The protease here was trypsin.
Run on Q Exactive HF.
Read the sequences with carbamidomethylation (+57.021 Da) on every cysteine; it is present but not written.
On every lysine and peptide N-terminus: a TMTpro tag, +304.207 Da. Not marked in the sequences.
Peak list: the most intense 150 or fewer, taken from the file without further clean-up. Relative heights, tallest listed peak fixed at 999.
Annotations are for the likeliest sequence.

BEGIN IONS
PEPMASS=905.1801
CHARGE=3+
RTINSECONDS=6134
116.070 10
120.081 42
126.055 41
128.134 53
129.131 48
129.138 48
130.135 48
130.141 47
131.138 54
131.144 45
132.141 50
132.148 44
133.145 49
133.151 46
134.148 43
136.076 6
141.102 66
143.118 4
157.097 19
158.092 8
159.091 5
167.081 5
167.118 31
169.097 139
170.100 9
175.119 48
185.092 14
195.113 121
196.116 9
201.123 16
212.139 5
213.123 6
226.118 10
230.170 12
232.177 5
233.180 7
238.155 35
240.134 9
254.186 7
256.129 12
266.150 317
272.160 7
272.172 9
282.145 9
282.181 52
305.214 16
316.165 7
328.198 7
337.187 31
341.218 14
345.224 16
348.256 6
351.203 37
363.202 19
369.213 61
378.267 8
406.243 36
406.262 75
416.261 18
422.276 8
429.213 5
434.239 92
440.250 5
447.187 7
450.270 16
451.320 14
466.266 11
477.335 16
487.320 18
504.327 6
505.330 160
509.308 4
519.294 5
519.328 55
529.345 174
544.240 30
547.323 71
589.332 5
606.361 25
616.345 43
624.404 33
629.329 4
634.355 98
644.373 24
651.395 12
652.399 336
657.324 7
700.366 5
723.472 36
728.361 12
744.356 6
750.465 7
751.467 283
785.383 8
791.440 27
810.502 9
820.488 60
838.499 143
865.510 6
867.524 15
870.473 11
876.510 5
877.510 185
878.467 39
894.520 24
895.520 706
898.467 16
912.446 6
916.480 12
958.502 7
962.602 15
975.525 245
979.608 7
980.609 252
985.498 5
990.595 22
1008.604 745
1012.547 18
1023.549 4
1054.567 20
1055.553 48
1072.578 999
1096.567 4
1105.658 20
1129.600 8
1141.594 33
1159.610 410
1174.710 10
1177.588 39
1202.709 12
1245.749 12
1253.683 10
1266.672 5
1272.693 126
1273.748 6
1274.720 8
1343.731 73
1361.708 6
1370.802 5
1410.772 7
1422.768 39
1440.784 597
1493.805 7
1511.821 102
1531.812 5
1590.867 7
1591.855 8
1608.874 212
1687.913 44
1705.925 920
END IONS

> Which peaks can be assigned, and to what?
[(175.12, "y1 +R"), (345.22, "y3 +GL"), (416.26, "y4 +A"), (529.35, "y5 +L"), (644.37, "y6 +D"), (791.44, "y7 +F"), (878.47, "y8 +S"), (975.53, "y9 +P"), (1072.58, "y10 +P"), (1159.61, "y11 +S"), (1272.69, "y12 +L"), (1343.73, "y13 +A"), (1440.78, "y14 +P"), (1511.82, "y15 +A"), (1608.87, "y16 +P"), (1705.93, "y17 +P"), (406.26, "b1 +T"), (505.33, "b2 +V"), (652.40, "b3 +F"), (751.47, "b4 +V"), (838.50, "b5 +S"), (895.52, "b6 +G"), (1008.60, "b7 +L"), (1105.66, "b8 +P"), (1202.71, "b9 +P"), (1273.75, "b10 +A"), (1370.80, "b11 +P"), (158.09, "y1-NH3"), (328.20, "y3-NH3"), (958.50, "y9-NH3"), (1054.57, "y10-H2O"), (1055.55, "y10-NH3"), (1141.59, "y11-H2O"), (1422.77, "y14-H2O"), (1493.81, "y15-H2O"), (1590.87, "y16-H2O"), (1591.86, "y16-NH3"), (1687.91, "y17-H2O"), (487.32, "b2-H2O"), (820.49, "b5-H2O"), (877.51, "b6-H2O"), (990.60, "b7-H2O"), (378.27, "a1"), (477.34, "a2"), (624.40, "a3"), (723.47, "a4"), (810.50, "a5"), (867.52, "a6"), (980.61, "a7"), (1174.71, "a9"), (1245.75, "a10"), (141.10, "int PA-CO"), (157.10, "int SP-CO"), (167.08, "int SP-H2O"), (167.12, "int PP-CO"), (169.10, "int PA"), (185.09, "int SP"), (195.11, "int PP"), (201.12, "int LS"), (240.13, "int APA"), (266.15, "int PPA"), (272.16, "int ALS"), (282.15, "int SPP"), (282.18, "int PAL"), (337.19, "int PAPA"), (363.20, "int PPAP"), (369.21, "int PALS"), (429.21, "int PPSF"), (434.24, "int PPAPA"), (447.19, "int PSFD"), (450.27, "int PAPAL"), (466.27, "int PALSP"), (544.24, "int PPSFD"), (547.32, "int PPAPAL"), (657.32, "int PPSFDL"), (120.08, "F immonium"), (305.21, "whole tag"), (128.13, "reporter ion"), (129.13, "reporter ion"), (129.14, "reporter ion"), (130.14, "reporter ion"), (130.14, "reporter ion"), (131.14, "reporter ion"), (131.14, "reporter ion"), (132.14, "reporter ion"), (132.15, "reporter ion"), (133.15, "reporter ion"), (133.15, "reporter ion"), (134.15, "reporter ion"), (170.10, "int PA iso1"), (196.12, "int PP iso1")]

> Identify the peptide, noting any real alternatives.
TVFVSGLPPAPALSPPSFDLAGLR, probability 0.99

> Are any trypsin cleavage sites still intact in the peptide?
Count: 0.

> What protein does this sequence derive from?
Mitochondrial ribosomal protein S30 (Mrps30, A0A8I6AUY4), residues 112 to 135.

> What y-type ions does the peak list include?
y1, y3, y4, y5, y6, y7, y8, y9, y10, y11, y12, y13, y14, y15, y16 and y17.